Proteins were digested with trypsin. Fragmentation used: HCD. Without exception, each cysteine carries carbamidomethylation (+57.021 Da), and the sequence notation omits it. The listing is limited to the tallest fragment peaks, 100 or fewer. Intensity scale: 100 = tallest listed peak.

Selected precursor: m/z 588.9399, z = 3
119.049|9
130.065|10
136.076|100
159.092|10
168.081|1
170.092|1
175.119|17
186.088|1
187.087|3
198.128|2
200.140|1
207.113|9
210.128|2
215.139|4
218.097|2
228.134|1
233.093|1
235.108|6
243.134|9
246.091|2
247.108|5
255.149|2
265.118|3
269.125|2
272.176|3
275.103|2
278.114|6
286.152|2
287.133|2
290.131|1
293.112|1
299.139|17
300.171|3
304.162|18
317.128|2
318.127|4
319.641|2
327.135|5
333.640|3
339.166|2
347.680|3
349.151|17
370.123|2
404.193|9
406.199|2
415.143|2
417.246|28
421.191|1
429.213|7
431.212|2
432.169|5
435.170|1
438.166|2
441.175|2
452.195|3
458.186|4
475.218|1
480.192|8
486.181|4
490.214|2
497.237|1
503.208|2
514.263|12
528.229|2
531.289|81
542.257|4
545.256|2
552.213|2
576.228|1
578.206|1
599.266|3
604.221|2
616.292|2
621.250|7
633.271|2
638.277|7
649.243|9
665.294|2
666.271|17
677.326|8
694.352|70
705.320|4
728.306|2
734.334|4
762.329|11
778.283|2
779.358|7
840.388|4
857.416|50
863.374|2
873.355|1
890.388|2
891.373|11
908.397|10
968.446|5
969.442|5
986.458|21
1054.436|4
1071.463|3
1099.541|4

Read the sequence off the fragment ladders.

The 3+ precursor at m/z 588.9399 corresponds to a neutral mass of 1763.798 Da.

Reading the y ions from the C-terminus, with water plus a proton (19.018) as the start:
y1 175.119: +156.101 = R
y2 304.162: +129.043 = E
y3 417.246: +113.084 = L/I
y4 531.289: +114.043 = N
y5 694.352: +163.063 = Y
y6 857.416: +163.064 = Y
y7 986.458: +129.042 = E
y8 1099.541: +113.083 = L/I
From the last y ion to the intact peptide (MH+): 665.26 = residues left unassigned

In the b series, reading runs from the N-terminus and begins at a proton (1.007):
b2 235.108: +234.101 = tentatively A + Y, or F + S, or H + P, order unknown
b3 349.151: +114.043 = N
b4 480.192: +131.041 = M
b5 666.271: +186.079 = W
b6 779.358: +113.087 = L/I
b7 908.397: +129.039 = E
b8 1071.463: +163.066 = Y

The steps fix <234.101>NMWLEYYNLER, where a mass stands for residues that they leave open. Each L may be isoleucine.

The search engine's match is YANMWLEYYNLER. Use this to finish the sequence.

- YA: calculated 234.100, observed 234.101
Peptide mass: 1763.798 Da (calculated).

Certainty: 0.99
Explained peaks:
mz,ion
136.076,imm. Y
159.092,imm. W
175.119,y1
186.088,internal AN
200.140,internal NL-CO
207.113,a2
215.139,internal LE-CO
218.097,internal NM-CO
228.134,internal NL
235.108,b2
243.134,internal LE
246.091,internal NM
265.118,internal EY-CO
272.176,internal WL-CO
275.103,internal EY-H2O
278.114,internal YN
286.152,y2-H2O
287.133,y2-NH3
290.131,internal MW-CO
293.112,internal EY
299.139,internal YY-CO
300.171,internal WL
304.162,y2
317.128,internal ANM
318.127,internal MW
327.135,internal YY
339.166,y5-NH3(2+)
347.680,y5(2+)
349.151,b3
406.199,internal LEY
417.246,y3
429.213,y6(2+)
431.212,internal MWL
432.169,internal NMW
441.175,internal YYN
452.195,a4
480.192,b4
503.208,internal ANMW
514.263,y4-NH3
531.289,y4
545.256,internal NMWL
638.277,a5
649.243,b5-NH3
666.271,b5
677.326,y5-NH3
694.352,y5
762.329,b6-NH3
779.358,b6
840.388,y6-NH3
857.416,y6
890.388,b7-H2O
891.373,b7-NH3
908.397,b7
968.446,y7-H2O
969.442,y7-H2O+i
986.458,y7
1054.436,b8-NH3
1071.463,b8
1099.541,y8